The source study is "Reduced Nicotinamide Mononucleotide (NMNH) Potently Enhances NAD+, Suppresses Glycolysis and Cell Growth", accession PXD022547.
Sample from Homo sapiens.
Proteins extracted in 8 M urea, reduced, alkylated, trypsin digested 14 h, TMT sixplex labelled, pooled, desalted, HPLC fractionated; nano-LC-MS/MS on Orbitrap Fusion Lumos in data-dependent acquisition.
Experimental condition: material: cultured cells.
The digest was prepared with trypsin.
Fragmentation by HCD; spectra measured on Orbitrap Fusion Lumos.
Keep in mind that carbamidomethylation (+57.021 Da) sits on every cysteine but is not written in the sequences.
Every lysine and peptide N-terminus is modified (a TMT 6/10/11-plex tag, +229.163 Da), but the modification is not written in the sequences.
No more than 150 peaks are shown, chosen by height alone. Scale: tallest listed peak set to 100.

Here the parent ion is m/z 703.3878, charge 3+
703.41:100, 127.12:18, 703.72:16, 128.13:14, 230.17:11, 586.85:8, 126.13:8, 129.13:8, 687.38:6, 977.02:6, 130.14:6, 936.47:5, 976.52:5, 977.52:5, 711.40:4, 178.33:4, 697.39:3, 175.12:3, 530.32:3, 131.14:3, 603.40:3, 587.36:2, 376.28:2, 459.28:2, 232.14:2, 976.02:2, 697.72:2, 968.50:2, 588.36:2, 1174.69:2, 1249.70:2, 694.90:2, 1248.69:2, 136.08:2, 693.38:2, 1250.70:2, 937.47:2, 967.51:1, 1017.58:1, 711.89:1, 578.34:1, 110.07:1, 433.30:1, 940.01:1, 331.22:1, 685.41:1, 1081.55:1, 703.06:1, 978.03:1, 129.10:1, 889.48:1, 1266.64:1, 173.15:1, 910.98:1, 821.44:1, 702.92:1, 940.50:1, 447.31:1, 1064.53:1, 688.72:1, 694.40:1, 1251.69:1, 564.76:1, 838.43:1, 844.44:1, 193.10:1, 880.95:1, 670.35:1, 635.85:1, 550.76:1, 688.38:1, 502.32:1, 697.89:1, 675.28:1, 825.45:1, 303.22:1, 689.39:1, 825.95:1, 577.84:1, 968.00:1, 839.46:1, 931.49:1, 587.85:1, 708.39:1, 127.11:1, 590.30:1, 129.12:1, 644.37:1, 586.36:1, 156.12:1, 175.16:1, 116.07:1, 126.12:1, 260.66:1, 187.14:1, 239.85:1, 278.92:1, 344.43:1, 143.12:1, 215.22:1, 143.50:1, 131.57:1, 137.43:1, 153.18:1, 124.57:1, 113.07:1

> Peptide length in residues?
It contains 15 residues.

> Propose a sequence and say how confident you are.
TQAYQDQKPGTSGLR (firm, 99%)

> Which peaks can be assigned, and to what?
y1 175.12, y7 687.38, y9^2 586.85, y10^2 644.37, y11^2 708.39, y13^2 825.45, y14^2 889.48, b1 331.22, b2 459.28, b3 530.32, b4 693.38, b5 821.44, b6 936.47, b7 1064.53, b8^2 711.40, b13^2 910.98, b14^2 967.51, y7-NH3 670.35, y9-H2O^2 577.84, y9-NH3^2 578.34, y10-NH3^2 635.85, a1 303.22, a3 502.32, precursor-H2O^3 697.39, precursor-NH3^3 697.72, Y immonium 136.08, intact tag 230.17, reporter 126.12, reporter 126.13, reporter 127.12, reporter 128.13, reporter 129.13, reporter 130.14, reporter 131.14, y9^2 iso1 587.36, y7 iso1 688.38, b8^2 iso1 711.89, y13^2 iso1 825.95, b6 iso1 937.47